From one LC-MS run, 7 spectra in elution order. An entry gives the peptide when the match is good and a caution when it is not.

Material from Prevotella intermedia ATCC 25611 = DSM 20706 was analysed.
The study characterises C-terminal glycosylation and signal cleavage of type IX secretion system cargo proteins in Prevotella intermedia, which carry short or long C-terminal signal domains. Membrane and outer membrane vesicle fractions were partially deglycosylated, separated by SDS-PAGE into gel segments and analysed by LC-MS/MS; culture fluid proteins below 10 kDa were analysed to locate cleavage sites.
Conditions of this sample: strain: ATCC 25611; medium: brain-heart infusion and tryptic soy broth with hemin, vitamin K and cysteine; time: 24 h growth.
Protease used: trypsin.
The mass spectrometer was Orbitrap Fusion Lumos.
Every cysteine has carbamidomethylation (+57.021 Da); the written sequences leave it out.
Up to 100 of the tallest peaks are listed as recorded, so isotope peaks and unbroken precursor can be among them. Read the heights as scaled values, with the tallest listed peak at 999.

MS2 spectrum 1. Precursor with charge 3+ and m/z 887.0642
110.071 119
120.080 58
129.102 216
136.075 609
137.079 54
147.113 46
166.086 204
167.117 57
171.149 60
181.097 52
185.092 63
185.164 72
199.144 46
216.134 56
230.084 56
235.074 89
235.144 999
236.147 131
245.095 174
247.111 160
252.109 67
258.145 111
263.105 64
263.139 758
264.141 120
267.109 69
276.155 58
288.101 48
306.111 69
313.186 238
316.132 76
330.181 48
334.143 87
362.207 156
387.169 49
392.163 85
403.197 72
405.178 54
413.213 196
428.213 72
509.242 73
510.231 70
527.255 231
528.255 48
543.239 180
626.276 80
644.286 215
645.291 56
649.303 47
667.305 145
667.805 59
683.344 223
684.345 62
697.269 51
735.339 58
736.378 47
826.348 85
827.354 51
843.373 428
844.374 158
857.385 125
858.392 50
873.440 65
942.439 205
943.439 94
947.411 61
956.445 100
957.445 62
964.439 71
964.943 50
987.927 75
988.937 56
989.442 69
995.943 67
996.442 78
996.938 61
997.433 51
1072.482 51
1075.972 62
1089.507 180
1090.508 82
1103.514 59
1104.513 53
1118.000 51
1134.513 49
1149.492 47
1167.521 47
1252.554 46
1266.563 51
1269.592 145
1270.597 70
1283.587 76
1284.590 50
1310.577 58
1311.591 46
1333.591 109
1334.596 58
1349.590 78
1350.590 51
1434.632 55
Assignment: YVVM(+15.99)SAPSKDDTPM(+31.99)FVCGVNHEK 90%
Peak labels: Imm-H 110.071, Imm-F 120.080, y1-H2O 129.102, Imm-Y 136.075, Imm-Y M+1 137.079, y1 147.113, int. VV-CO 171.149, int. PS 185.092, int. VV 199.144, int. SK 216.134, int. M(+15.99)S 235.074, a2 235.144, a2 M+1 236.147, int. VM(+15.99) 247.111, int. NH 252.109, y2-H2O 258.145, b2 263.139, b2 M+1 264.141, int. HE 267.109, y2 276.155, int. M(+15.99)SA-H2O 288.101, int. M(+15.99)SA 306.111, int. PSK 313.186, int. VM(+15.99)S-H2O 316.132, int. VM(+15.99)S 334.143, b3 362.207, int. VM(+15.99)SA 405.178, y3 413.213, int. PSKD 428.213, b4 509.242, y4-NH3 510.231, y4 527.255, y4 M+1 528.255, int. PSKDD 543.239, int. PSKDDT 644.286, int. PSKDDT M+1 645.291, b6-H2O 649.303, b6 667.305, y6 683.344, y6 M+1 684.345, y7-NH3 826.348, y7-NH3 M+1 827.354, y7 843.373, y7 M+1 844.374, y8 942.439, y8 M+1 943.439, y17-H2O 2+ 987.927, y9-NH3 1072.482, y19 2+ 1075.972, y9 1089.507, y9 M+1 1090.508, y20 2+ 1149.492, y10 1252.554, b12 1310.577, b12 M+1 1311.591, y11 1349.590, y11 M+1 1350.590

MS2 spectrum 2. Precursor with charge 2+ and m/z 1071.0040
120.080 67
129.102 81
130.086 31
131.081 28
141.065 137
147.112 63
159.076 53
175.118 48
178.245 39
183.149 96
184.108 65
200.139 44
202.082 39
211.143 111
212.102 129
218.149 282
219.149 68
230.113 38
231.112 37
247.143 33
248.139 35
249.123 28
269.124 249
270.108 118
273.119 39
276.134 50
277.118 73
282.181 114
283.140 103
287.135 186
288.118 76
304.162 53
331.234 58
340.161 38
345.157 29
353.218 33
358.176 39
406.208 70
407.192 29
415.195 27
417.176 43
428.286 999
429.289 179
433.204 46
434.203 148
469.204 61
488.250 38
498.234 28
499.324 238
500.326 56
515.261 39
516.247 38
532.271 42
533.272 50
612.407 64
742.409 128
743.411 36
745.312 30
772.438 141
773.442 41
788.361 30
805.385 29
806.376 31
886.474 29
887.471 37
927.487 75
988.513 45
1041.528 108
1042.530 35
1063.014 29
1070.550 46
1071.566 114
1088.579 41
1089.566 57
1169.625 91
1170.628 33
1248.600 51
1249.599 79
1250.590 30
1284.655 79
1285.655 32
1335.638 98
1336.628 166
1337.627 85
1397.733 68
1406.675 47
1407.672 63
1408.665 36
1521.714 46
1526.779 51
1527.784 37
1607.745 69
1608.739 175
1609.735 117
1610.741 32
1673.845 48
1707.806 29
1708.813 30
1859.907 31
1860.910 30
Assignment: GTQFVSNASCTTN(+0.98)CLAPIAK 80%; or GTQFVSN(+0.98)ASCTTNCLAPIAK 15%
Positional isomers that this scan does not fully resolve.
Peak labels (best match): Imm-F 120.080, y1-H2O 129.102, y1-NH3 130.086, a2 131.081, b2-H2O 141.065, y1 147.112, b2 159.076, int. PI-CO 183.149, y2-H2O 200.139, int. SN 202.082, int. PI 211.143, int. TQ-H2O 212.102, y2 218.149, int. FV-CO 219.149, int. TQ 230.113, int. FV 247.143, int. QF-CO 248.139, b3-H2O 269.124, b3-NH3 270.108, int. SNA 273.119, int. QF 276.134, int. LAP 282.181, b3 287.135, y3 331.234, int. CLA 345.157, int. APIA 353.218, a4 406.208, b4-NH3 417.176, y4 428.286, y4 M+1 429.289, b4 434.203, y5 499.324, y5 M+1 500.326, b5-H2O 515.261, b5-NH3 516.247, b5 533.272, y6 612.407, y7 772.438, y7 M+1 773.442, b8-NH3 788.361, b8 805.385, y8 887.471, y9 988.513, y10 1089.566, y11 1249.599, y12 1336.628, y12 M+1 1337.627, y13 1407.672, y13 M+1 1408.665, y14 1521.714, y15 1608.739, y15 M+1 1609.735, y15 M+2 1610.741, y16 1707.806, y16 M+1 1708.813

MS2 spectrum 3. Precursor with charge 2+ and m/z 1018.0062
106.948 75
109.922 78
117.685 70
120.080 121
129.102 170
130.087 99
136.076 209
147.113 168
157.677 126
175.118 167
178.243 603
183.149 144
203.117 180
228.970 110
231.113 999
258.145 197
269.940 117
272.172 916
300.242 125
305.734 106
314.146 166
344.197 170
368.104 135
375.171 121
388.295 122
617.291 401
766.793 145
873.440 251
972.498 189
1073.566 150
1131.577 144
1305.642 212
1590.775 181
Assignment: (+26.02)-FGITDGLMTTVHSTTATQK 90%
Peak labels: Imm-F 120.080, y1-H2O 129.102, y1-NH3 130.087, y1 147.113, a2 203.117, b2 231.113, y2-NH3 258.145, b3 344.197, b6 617.291, y8 873.440, y10 1073.566, y12 1305.642, y15 1590.775

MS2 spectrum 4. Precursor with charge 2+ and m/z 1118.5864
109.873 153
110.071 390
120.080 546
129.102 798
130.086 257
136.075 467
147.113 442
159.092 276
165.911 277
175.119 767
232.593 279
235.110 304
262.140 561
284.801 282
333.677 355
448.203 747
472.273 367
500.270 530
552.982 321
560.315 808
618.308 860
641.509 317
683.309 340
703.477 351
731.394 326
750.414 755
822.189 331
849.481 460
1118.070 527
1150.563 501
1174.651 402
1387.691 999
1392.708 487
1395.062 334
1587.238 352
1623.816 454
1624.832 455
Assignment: IETGVIHVGDEVE(+14.02)LLGLGEDK 75%; or IETGVIHVGDE(+14.02)VELLGLGEDK 10%
Positional isomers that this scan does not fully resolve.
From protein: Elongation factor Tu (tuf, A0A2G9IHV0)
Peak labels (best match): Imm-H 110.071, y1-H2O 129.102, y1-NH3 130.086, y1 147.113, y2 262.140, y4 448.203, a5 472.273, b5 500.270, y6 618.308, y7 731.394, b7 750.414, b8 849.481, b11 1150.563, y13 1387.691, b13 1392.708, y15 1623.816, y15 M+1 1624.832

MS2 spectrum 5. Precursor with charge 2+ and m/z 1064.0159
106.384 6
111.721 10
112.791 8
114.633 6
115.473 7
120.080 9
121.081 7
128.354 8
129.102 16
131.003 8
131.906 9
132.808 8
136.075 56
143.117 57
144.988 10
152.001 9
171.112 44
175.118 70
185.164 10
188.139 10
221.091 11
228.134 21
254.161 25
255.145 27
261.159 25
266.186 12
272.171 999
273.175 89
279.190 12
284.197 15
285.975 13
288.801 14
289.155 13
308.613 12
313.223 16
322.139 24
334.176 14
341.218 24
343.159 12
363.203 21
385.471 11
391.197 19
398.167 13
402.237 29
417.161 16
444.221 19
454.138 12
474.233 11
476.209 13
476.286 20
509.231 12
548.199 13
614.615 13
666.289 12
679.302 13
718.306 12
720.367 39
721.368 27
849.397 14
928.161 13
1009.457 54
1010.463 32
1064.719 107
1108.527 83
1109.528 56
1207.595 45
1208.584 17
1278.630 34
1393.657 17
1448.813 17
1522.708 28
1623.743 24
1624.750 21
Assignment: unassigned

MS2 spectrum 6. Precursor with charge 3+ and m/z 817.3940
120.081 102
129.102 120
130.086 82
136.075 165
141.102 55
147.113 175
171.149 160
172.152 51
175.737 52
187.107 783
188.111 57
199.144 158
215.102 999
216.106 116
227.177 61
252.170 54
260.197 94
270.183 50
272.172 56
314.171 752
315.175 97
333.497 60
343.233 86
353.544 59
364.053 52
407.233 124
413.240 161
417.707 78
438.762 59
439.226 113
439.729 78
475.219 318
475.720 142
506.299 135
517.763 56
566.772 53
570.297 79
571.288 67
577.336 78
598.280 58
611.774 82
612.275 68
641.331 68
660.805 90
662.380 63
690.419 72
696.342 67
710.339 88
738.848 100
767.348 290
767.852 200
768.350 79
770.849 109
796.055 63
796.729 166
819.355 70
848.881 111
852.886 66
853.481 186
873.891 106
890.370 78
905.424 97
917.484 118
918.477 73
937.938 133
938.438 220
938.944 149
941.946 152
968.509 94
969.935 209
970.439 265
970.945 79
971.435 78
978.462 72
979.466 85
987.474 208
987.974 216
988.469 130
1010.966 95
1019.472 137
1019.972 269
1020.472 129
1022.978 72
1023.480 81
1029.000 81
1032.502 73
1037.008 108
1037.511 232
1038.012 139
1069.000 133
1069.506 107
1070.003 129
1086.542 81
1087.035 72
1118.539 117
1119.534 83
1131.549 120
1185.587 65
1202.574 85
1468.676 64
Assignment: DVVVVGINDLCPVDYLAYM(+15.99)LK, carrying a calcium ion in place of two protons (+37.947 Da) at an undetermined site 90%
Peak labels: y1-H2O 129.102, y1-NH3 130.086, Imm-Y 136.075, y1 147.113, int. VV-CO 171.149, int. VV-CO M+1 172.152, a2 187.107, a2 M+1 188.111, int. VV 199.144, b2 215.102, b2 M+1 216.106, y2 260.197, int. VGI 270.183, b3 314.171, b3 M+1 315.175, y3-CH4SO 343.233, y3 407.233, b4 413.240, int. PVDY 475.219, y4-CH4SO 506.299, y4 570.297, y5-CH4SO 577.336, y5 641.331, y6-CH4SO 690.419, y13-NH3 2+ 819.355, y7-CH4SO 853.481, y7 917.484, y16-CH4SO 2+ 937.938, y16-CH4SO 2+ M+1 938.438, y16-CH4SO 2+ M+2 938.944, y8-CH4SO 968.509, y16 2+ 969.935, y16 2+ M+1 970.439, y16 2+ M+2 970.945, y17-CH4SO 2+ 987.474, y17-CH4SO 2+ M+1 987.974, y17-CH4SO 2+ M+2 988.469, y17-NH3 2+ 1010.966, y17 2+ 1019.472, y17 2+ M+1 1019.972, y17 2+ M+2 1020.472, y8 1032.502, y18-CH4SO 2+ 1037.008, y18-CH4SO 2+ M+1 1037.511, y18-CH4SO 2+ M+2 1038.012, y18 2+ 1069.000, y18 2+ M+1 1069.506, y18 2+ M+2 1070.003, y19-CH4SO 2+ 1086.542, y19-CH4SO 2+ M+1 1087.035, y19 2+ 1118.539

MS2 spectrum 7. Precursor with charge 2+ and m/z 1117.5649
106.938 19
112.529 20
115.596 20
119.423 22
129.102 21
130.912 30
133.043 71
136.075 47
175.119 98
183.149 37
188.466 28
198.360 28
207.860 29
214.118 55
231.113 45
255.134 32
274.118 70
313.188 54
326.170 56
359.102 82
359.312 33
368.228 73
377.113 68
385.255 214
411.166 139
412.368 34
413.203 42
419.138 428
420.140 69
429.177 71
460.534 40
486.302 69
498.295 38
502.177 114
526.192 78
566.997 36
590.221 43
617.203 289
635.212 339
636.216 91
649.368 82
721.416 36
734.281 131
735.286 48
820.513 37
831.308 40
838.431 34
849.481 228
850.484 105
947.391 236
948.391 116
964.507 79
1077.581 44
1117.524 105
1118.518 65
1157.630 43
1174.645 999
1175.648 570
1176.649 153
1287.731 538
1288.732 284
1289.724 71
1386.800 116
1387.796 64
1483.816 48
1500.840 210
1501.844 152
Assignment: (-18.01)-EFCTDVNVLPIDSIYTPIR 75%
Peak labels: Imm-C(cam) 133.043, Imm-Y 136.075, y1 175.119, int. VN 214.118, a2 231.113, int. VNV 313.188, int. PID 326.170, int. CTD-H2O 359.102, y3-NH3 368.228, int. CTD 377.113, y3 385.255, int. PIDS 413.203, b3 419.138, b3 M+1 420.140, y4 486.302, b4-H2O 502.177, b5-H2O 617.203, b5 635.212, b5 M+1 636.216, y5 649.368, b6 734.281, b6 M+1 735.286, y7 849.481, y7 M+1 850.484, b8 947.391, b8 M+1 948.391, y8 964.507, y10 1174.645, y10 M+1 1175.648, y10 M+2 1176.649, y11 1287.731, y11 M+1 1288.732, y11 M+2 1289.724, y12 1386.800, y12 M+1 1387.796, y13-NH3 1483.816, y13 1500.840, y13 M+1 1501.844